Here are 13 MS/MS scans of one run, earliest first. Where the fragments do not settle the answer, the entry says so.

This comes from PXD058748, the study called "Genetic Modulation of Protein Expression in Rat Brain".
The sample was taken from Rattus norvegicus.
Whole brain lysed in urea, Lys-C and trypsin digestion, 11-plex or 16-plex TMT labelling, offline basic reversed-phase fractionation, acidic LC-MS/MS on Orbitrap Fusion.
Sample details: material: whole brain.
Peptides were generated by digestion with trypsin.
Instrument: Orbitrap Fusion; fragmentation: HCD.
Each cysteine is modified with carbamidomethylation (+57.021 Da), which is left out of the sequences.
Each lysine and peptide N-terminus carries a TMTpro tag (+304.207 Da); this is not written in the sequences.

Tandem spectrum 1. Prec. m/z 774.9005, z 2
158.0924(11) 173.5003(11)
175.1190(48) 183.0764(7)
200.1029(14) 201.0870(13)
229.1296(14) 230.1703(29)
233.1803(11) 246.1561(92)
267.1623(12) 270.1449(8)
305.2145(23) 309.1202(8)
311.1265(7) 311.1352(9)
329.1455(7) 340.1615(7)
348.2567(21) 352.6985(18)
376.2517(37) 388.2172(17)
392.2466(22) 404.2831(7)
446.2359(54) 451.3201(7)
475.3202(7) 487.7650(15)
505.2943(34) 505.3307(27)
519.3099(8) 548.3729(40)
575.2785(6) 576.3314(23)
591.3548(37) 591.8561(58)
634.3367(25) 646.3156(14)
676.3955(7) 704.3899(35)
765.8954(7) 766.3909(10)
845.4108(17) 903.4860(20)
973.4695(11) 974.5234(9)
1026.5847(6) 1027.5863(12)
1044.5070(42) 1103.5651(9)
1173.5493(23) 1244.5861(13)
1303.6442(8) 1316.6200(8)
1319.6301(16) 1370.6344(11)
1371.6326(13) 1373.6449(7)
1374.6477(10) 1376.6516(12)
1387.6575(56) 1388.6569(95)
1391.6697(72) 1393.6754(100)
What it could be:
  AEAQAQAEAEAR (99%)
Modified residues: only the fixed ones; Matched intensity: 41%; Bonds covered: 9 of 11; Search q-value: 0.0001; Measured neutral mass: 1547.786 Da; Order taken from the database: A5-Q6, A9-E10
Peaks accounted for: y2 246.1561, y4 446.2359, y1 175.1190, y10 1044.5070, b1 376.2517, b4 704.3899, b2 505.2943, intact tag 305.2145, y11 1173.5493, b3 576.3314, a1 348.2567, b6 903.4860, y8 845.4108, y2-NH3 229.1296, y6 646.3156, y1-NH3 158.0924, y9 973.4695, precursor-NH3++ 766.3909, b8 1103.5651, b7 974.5234, internal EAQ-H2O 311.1352, b10 1303.6442, precursor-H2O++ 765.8954, internal EAQ 329.1455, a4 676.3955, y5 575.2785

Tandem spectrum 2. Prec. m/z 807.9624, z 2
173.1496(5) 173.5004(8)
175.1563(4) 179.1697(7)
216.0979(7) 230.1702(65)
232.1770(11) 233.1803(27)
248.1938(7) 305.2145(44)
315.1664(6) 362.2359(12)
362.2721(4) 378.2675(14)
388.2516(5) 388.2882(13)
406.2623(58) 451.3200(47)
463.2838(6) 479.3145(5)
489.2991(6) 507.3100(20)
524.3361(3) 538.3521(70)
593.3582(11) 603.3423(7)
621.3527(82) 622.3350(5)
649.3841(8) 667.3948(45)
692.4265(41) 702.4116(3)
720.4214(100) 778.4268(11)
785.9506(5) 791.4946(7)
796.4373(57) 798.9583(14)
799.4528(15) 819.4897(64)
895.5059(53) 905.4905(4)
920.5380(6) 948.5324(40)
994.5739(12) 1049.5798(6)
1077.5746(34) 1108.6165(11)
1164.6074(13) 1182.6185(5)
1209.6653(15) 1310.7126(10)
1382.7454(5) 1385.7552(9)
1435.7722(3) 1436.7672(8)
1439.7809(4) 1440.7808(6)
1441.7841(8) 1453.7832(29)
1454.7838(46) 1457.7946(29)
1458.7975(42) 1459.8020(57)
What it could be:
  TTNVVEESK (99%)
Modified residues: only the fixed ones; Matched intensity: 67%; Bonds covered: 8 of 8; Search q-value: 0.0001; Measured neutral mass: 1613.910 Da; Order taken from the database: none
Peaks accounted for: b4 720.4214, b3 621.3527, y2 538.3521, b5 819.4897, b1 406.2623, y4 796.4373, y5 895.5059, y1 451.3200, y3 667.3948, intact tag 305.2145, a4 692.4265, b6 948.5324, b7 1077.5746, b2 507.3100, y8 1209.6653, precursor-NH3++ 799.4528, a1 378.2675, precursor-H2O++ 798.9583, b8 1164.6074, y6 994.5739, y7 1108.6165, y4-H2O 778.4268, a3 593.3582, y3-H2O 649.3841, internal TN 216.0979, b3-H2O 603.3423, a5 791.4946, a6 920.5380, b2-H2O 489.2991, internal TNV 315.1664, a7 1049.5798, a2 479.3145, b4-H2O 702.4116

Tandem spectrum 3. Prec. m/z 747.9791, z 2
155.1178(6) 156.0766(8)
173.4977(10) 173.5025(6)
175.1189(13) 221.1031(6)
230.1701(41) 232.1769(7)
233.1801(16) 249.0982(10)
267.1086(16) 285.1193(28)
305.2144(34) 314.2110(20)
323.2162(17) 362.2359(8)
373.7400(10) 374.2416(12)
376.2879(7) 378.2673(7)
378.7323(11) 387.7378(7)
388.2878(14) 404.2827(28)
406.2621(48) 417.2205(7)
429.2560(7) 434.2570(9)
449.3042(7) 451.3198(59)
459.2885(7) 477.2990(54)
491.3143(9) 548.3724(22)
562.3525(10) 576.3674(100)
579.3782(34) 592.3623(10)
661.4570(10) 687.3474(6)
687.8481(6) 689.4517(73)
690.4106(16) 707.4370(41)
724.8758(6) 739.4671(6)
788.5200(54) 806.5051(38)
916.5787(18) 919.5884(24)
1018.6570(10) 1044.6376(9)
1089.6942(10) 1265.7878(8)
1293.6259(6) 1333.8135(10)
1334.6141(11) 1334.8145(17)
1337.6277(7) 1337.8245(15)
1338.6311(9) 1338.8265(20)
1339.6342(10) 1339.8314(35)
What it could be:
  TAVIVQQK (99%)
Modified residues: only the fixed ones; Matched intensity: 58%; Bonds covered: 7 of 7; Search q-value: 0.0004; Taxon: Rattus norvegicus; Measured neutral mass: 1493.944 Da; Order taken from the database: none
Peaks accounted for: b3 576.3674, b4 689.4517, y1 451.3198, b2 477.2990, b5 788.5200, b1 406.2621, y3 707.4370, y4 806.5051, intact tag 305.2144, y2 579.3782, y5 919.5884, a3 548.3724, b6 916.5787, y3-NH3 690.4106, y6 1018.6570, y2-NH3 562.3525, a4 661.4570, y7 1089.6942, b7 1044.6376, b2-H2O 459.2885, a2 449.3042, a1 378.2673, precursor-NH3++ 739.4671

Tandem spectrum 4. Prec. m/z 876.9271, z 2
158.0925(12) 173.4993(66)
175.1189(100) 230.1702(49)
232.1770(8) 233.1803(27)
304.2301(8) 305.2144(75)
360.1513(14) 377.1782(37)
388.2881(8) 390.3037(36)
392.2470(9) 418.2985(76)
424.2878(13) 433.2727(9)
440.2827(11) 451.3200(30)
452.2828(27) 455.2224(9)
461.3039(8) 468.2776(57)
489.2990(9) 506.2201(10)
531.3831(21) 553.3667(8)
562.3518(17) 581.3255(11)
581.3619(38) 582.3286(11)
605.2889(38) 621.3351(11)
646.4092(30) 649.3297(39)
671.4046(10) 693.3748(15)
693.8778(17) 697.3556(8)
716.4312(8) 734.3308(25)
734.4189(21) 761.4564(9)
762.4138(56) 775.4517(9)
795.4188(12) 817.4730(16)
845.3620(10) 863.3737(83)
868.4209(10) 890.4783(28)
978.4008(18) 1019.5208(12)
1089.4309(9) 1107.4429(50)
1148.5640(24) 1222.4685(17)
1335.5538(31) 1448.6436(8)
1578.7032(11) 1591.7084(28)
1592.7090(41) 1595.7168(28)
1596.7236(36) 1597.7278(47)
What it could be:
  IIDEDEEVESDR (99%)
Modified residues: only the fixed ones; Matched intensity: 48%; Bonds covered: 10 of 11; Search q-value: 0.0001; Taxon: Rattus norvegicus; Measured neutral mass: 1751.840 Da; Order taken from the database: S10-D11
Peaks accounted for: y1 175.1189, y7 863.3737, b1 418.2985, intact tag 305.2144, y9 1107.4429, y5 605.2889, y3 377.1782, a1 390.3037, y11 1335.5538, b3 646.4092, b5 890.4783, y6 734.3308, b7 1148.5640, b2 531.3831, y8 978.4008, y10 1222.4685, y3-NH3 360.1513, b6 1019.5208, y1-NH3 158.0925, precursor-NH3++ 868.4209, y7-H2O 845.3620, y4 506.2201, b4 775.4517, y9-H2O 1089.4309

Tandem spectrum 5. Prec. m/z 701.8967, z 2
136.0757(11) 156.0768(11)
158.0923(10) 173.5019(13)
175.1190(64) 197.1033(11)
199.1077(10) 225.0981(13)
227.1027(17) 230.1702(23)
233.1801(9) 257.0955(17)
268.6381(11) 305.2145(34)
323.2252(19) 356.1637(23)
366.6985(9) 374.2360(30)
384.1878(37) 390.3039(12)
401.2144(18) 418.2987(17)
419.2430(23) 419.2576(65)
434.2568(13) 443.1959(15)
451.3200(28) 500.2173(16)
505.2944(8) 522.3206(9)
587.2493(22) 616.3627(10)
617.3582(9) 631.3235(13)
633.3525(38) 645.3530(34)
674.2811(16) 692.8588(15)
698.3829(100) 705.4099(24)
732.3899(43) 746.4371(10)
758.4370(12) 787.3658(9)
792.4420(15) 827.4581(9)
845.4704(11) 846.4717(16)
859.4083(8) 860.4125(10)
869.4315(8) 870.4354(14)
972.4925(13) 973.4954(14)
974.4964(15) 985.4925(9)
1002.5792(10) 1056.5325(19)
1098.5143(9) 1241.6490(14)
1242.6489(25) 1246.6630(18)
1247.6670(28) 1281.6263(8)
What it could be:
  LTADSPIPER (99%)
Modified residues: only the fixed ones; Matched intensity: 29%; Bonds covered: 5 of 9; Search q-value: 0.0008; Taxon: Rattus norvegicus; Measured neutral mass: 1401.779 Da; Order taken from the database: T2-D4, P6-I7, P8-E9
Peaks accounted for: y6 698.3829, y1 175.1190, y3-NH3 384.1878, intact tag 305.2145, b4 705.4099, y3 401.2144, b1 418.2987, b5 792.4420, a1 390.3039, y1-NH3 158.0923, b7 1002.5792, y9 985.4925
Another precursor seems to contribute: NPEISHM[Oxidation]LNNPDIMR (3+, m/z 701.02): y3 419.2430, y5 631.3235, b3 645.3530, b4 758.4370, b5 845.4704, y7 859.4083, y8 972.4925, b8 1242.6489

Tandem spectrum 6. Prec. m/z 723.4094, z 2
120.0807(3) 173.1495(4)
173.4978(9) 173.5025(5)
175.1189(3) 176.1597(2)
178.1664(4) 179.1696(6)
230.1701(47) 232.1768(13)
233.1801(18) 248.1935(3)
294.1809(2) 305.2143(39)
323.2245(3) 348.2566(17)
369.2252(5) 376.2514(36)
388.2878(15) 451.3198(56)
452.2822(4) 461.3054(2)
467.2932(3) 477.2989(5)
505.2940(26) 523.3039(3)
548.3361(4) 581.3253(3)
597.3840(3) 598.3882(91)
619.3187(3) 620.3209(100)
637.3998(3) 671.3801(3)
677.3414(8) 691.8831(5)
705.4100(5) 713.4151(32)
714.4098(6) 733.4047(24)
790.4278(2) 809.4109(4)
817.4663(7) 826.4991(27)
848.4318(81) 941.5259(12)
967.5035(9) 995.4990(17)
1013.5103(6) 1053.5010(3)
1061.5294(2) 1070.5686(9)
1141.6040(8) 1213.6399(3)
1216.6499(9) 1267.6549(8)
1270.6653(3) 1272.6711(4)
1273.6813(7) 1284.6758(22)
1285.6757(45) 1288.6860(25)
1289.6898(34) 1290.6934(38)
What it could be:
  AEDIDFK (99%)
Modified residues: only the fixed ones; Matched intensity: 59%; Bonds covered: 6 of 6; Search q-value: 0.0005; Taxon: Rattus norvegicus; Measured neutral mass: 1444.804 Da; Order taken from the database: none
Peaks accounted for: b3 620.3209, y2 598.3882, b5 848.4318, y1 451.3198, intact tag 305.2143, b1 376.2514, y3 713.4151, y4 826.4991, b2 505.2940, b4 733.4047, b6 995.4990, a1 348.2566, y5 941.5259, y6 1070.5686, a6 967.5035, precursor-H2O++ 714.4098, a2 477.2989, a4 705.4100, imm. F 120.0807

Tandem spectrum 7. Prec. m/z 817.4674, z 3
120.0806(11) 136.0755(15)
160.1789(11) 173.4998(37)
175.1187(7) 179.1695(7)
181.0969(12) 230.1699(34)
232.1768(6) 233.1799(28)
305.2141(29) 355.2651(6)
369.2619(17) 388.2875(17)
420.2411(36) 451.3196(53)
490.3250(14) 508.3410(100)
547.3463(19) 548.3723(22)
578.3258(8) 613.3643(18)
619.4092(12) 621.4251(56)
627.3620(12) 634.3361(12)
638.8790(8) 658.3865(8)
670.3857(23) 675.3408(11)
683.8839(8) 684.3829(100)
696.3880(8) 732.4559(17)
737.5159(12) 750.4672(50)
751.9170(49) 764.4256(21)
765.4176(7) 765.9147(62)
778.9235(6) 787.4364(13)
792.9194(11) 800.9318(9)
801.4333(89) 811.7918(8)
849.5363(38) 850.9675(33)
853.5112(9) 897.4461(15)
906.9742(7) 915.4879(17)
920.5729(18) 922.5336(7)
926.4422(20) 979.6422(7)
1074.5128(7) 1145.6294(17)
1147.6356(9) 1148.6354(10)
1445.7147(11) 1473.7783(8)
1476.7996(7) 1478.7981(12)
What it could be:
  KLENCNYAVELGK (70%)
  KIENCNYAVELGK (30%)
These differ only by I and L, which have the same mass.
Measured neutral mass: 2449.380 Da
Peaks accounted for, taking the likeliest candidate: y2 508.3410, b6++ 684.3829, b8++ 801.4333, b7++ 765.9147, y3 621.4251, y1 451.3196, y4 750.4672, y5 849.5363, b9++ 850.9675, intact tag 305.2141, b4++ 547.3463, y6 920.5729, y4-H2O 732.4559, b10++ 915.4879, b1++ 369.2619, imm. Y 136.0755, b3++ 490.3250, b1 737.5159, b5++ 627.3620, b8-NH3++ 792.9194, precursor-NH3+++ 811.7918, b3 979.6422, b10-NH3++ 906.9742

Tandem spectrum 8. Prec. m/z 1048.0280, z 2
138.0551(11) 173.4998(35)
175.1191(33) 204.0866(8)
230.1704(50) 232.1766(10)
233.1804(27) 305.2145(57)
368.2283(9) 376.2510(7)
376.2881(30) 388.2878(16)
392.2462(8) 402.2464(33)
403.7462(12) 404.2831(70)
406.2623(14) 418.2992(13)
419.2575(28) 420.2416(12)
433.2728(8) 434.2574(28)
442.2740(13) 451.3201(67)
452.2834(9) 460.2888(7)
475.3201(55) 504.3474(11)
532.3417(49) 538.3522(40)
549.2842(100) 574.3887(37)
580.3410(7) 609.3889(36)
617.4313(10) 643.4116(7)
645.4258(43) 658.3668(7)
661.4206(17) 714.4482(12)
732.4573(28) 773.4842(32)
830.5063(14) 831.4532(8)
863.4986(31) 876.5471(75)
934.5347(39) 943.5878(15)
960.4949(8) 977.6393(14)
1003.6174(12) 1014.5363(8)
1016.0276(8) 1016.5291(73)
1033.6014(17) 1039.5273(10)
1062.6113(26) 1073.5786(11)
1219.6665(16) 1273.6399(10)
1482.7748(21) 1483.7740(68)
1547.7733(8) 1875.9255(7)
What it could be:
  EDPLGGSLVM[Oxidation]VCDINR (90%)
Modified residues: oxidation on M10; Matched intensity: 19%; Bonds covered: 6 of 15; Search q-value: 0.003; Measured neutral mass: 2094.041 Da; Order taken from the database: P3-S7, V9-D13, I14-N15
Peaks accounted for: b2 549.2842, intact tag 305.2145, y3 402.2464, y1 175.1191, b1 434.2574, y14-CH4SO 1482.7748, a1 406.2623, b8 1073.5786, b7 960.4949, precursor-CH4SO++ 1016.0276

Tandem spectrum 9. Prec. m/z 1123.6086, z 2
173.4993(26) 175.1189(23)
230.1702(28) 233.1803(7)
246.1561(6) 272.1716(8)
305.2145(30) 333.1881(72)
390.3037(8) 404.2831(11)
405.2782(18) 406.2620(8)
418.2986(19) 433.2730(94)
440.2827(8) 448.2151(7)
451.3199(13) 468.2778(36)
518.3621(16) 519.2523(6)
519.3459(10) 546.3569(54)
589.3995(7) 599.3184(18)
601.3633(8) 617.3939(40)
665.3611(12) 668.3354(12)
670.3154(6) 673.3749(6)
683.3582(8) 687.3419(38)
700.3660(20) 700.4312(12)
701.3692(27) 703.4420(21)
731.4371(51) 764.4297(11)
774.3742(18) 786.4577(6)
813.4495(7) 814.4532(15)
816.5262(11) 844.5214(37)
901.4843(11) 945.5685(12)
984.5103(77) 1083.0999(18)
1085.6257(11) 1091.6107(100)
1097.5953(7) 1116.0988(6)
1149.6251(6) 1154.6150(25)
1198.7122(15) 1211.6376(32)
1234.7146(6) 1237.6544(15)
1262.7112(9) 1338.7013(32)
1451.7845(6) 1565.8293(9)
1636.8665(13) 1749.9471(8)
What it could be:
  QLANITM[Oxidation]GLPLSPAADSAR (99%)
Modified residues: oxidation on M7; Matched intensity: 69%; Bonds covered: 16 of 18; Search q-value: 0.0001; Taxon: Rattus norvegicus; Measured neutral mass: 2245.203 Da; Order taken from the database: P10-L11, P13-A14
Peaks accounted for: precursor-CH4SO++ 1091.6107, b1 433.2730, y10 984.5103, y3 333.1881, b2 546.3569, b4 731.4371, b3 617.3939, y7 687.3419, b5 844.5214, y14-CH4SO 1338.7013, intact tag 305.2145, y12 1154.6150, y1 175.1189, a4 703.4420, y8 774.3742, a1 405.2782, a2 518.3621, b9-CH4SO 1198.7122, y13-CH4SO 1237.6544, y17-CH4SO 1636.8665, b6 945.5685, b8-CH4SO 1085.6257, a5 816.5262, b9 1262.7112, y16-CH4SO 1565.8293, y18-CH4SO 1749.9471, y11 1097.5953, y4 448.2151, a3 589.3995, y7-NH3 670.3154, y2 246.1561, a9 1234.7146, b8 1149.6251, y15-CH4SO 1451.7845, y5 519.2523

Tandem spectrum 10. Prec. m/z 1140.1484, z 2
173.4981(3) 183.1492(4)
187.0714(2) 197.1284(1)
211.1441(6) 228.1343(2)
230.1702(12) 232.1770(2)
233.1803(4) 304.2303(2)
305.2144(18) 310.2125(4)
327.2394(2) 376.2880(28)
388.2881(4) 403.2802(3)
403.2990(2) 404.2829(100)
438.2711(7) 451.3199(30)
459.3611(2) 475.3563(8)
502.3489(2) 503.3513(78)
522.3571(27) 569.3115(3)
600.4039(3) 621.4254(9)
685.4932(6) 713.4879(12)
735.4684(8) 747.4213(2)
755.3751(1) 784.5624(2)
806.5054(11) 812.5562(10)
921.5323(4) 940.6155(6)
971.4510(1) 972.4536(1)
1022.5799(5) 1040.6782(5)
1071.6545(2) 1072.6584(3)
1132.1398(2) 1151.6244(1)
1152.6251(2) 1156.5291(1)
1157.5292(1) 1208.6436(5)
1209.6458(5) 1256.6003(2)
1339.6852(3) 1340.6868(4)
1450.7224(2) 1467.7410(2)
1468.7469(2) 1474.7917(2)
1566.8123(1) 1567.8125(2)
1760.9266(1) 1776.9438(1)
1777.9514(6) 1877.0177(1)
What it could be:
  VVPLVQMGETDANVAK (99%)
Modified residues: only the fixed ones; Matched intensity: 86%; Bonds covered: 15 of 15; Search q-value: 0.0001; Taxon: Rattus norvegicus; Measured neutral mass: 2278.282 Da; Order taken from the database: none
Peaks accounted for: b1 404.2829, b2 503.3513, y1 451.3199, a1 376.2880, y2 522.3571, intact tag 305.2144, b4 713.4879, y5 806.5054, b5 812.5562, y3 621.4254, a2 475.3563, y4 735.4684, internal PLVQ 438.2711, b6 940.6155, a4 685.4932, internal PL 211.1441, y9 isotope 1209.6458, y9 1208.6436, y7 1022.5799, internal PL-CO 183.1492, y10 isotope 1340.6868, internal VPL 310.2125, y6 921.5323, y10 1339.6852, internal PLVQM 569.3115, b3 600.4039, y11 isotope 1468.7469, internal VQ 228.1343, y11-NH3 1450.7224, y12 isotope 1567.8125, a5 784.5624, b7 1071.6545, y11 1467.7410, internal GE 187.0714, y8 isotope 1152.6251, internal VP 197.1284, y12 1566.8123, y8 1151.6244, y14 1776.9438

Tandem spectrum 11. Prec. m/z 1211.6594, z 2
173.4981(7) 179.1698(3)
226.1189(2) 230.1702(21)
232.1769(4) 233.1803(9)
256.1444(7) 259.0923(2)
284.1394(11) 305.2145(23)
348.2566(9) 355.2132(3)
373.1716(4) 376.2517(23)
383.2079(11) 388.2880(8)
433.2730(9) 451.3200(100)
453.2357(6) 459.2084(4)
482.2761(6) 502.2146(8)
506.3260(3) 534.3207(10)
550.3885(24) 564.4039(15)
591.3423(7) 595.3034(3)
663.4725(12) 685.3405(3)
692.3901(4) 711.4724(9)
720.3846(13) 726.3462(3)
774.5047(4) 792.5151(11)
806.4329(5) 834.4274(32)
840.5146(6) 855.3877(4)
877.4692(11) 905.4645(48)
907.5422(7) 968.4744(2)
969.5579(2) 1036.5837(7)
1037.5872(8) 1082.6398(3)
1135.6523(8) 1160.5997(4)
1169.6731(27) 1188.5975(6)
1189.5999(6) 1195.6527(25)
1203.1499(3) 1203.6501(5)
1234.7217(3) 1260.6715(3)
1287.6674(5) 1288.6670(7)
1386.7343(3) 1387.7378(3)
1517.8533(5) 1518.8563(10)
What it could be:
  AGTGENAPWVVEDELVK (99%)
Modified residues: only the fixed ones; Matched intensity: 71%; Bonds covered: 15 of 16; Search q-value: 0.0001; Taxon: Rattus norvegicus; Measured neutral mass: 2421.304 Da; Order taken from the database: P8-W9
Peaks accounted for: y1 451.3200, b7 905.4645, b6 834.4274, y2 550.3885, b1 376.2517, intact tag 305.2145, b5 720.3846, y3 663.4725, y4 792.5151, a7 877.4692, internal PW 284.1394, internal PWV 383.2079, b3 534.3207, a1 348.2566, b2 433.2730, y7 1135.6523, y6 isotope 1037.5872, y5 907.5422, b4 591.3423, internal PW-CO 256.1444, b10 isotope 1288.6670, y6 1036.5837, b9 isotope 1189.5999, b9 1188.5975, internal PWVV 482.2761, precursor-NH3++ isotope 1203.6501, y10 1517.8533, b10 1287.6674, a6 806.4329, a5 692.3901, y4-H2O 774.5047, a9 1160.5997, a3 506.3260, y8 1234.7217, precursor-NH3++ 1203.1499, b11 isotope 1387.7378, b11 1386.7343, internal PWVVED 726.3462

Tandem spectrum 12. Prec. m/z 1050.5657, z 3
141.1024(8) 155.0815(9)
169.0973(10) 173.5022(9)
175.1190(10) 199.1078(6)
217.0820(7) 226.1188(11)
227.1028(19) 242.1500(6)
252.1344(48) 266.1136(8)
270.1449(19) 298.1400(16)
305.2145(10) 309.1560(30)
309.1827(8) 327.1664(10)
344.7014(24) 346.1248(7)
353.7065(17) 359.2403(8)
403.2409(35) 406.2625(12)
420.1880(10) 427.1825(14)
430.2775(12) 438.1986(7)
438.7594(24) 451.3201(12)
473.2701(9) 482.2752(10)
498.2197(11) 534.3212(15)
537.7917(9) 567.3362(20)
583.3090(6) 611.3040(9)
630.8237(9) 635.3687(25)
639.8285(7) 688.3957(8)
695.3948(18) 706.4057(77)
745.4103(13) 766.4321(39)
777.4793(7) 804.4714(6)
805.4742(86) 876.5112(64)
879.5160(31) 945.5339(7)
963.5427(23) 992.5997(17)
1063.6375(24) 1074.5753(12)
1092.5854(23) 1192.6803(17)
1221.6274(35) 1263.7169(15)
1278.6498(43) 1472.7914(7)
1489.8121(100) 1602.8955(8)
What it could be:
  TQTAVASEEGPATLPEAEALLAQHAALR (99%)
Modified residues: only the fixed ones; Matched intensity: 81%; Bonds covered: 23 of 27; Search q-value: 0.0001; Taxon: Rattus norvegicus; Measured neutral mass: 3148.675 Da; Order taken from the database: P11-T13, P15-E16, A26-L27
Peaks accounted for: y14 1489.8121, b5 805.4742, b4 706.4057, b6 876.5112, internal PAT-H2O 252.1344, b10 1278.6498, y7 766.4321, b9 1221.6274, y8 879.5160, b3 635.3687, y10 1063.6375, b7 963.5427, b8 1092.5854, y5 567.3362, internal PAT 270.1449, internal PE 227.1028, y6 695.3948, y9 992.5997, y11 1192.6803, internal PEA 298.1400, b2 534.3212, y12 1263.7169, internal PEAE 427.1825, y14++ 745.4103, b8-H2O 1074.5753, b1 406.2625, y4 430.2775, internal PEAEA 498.2197, internal GPA 226.1188, internal PA 169.0973, y1 175.1190, intact tag 305.2145, internal GPAT 327.1664, internal GP 155.0815, internal PEAEAL 611.3040, y15 1602.8955, y3 359.2403, b4-H2O 688.3957, internal PA-CO 141.1024, internal SEE 346.1248, b7-H2O 945.5339, a5 777.4793, y14-NH3 1472.7914, internal SE 217.0820, internal AVA 242.1500, internal PE-CO 199.1078

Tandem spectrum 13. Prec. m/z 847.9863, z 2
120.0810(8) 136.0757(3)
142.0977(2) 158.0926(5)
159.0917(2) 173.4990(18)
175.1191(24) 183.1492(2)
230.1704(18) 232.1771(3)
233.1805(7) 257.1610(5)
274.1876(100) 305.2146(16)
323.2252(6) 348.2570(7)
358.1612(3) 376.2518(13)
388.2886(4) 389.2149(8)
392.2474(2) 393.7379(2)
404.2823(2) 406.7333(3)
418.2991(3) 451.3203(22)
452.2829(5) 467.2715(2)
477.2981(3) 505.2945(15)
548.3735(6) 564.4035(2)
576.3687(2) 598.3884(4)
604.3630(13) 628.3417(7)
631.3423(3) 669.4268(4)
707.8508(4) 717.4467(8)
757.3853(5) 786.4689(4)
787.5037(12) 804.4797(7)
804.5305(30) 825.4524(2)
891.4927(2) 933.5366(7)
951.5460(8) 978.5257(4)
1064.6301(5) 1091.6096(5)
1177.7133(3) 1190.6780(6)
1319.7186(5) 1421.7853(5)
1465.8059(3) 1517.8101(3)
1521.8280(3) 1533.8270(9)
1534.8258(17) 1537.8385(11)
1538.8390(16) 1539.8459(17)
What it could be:
  AEVLSFILEDVR (99%)
Modified residues: only the fixed ones; Matched intensity: 52%; Bonds covered: 11 of 11; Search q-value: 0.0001; Taxon: Rattus norvegicus; Measured neutral mass: 1693.958 Da; Order taken from the database: none
Peaks accounted for: y2 274.1876, y1 175.1191, intact tag 305.2146, b2 505.2945, b1 376.2518, b3 604.3630, y3 389.2149, imm. F 120.0810, b4 717.4467, b6 951.5460, b6-H2O 933.5366, a1 348.2570, b5 804.4797, y10 1190.6780, b7 1064.6301, y2-NH3 257.1610, y11 1319.7186, b10 1421.7853, y9 1091.6096, y1-NH3 158.0926, y8 978.5257, b5-H2O 786.4689, a2 477.2981, y5 631.3423, b8 1177.7133, internal LED 358.1612, y7 891.4927, a3 576.3687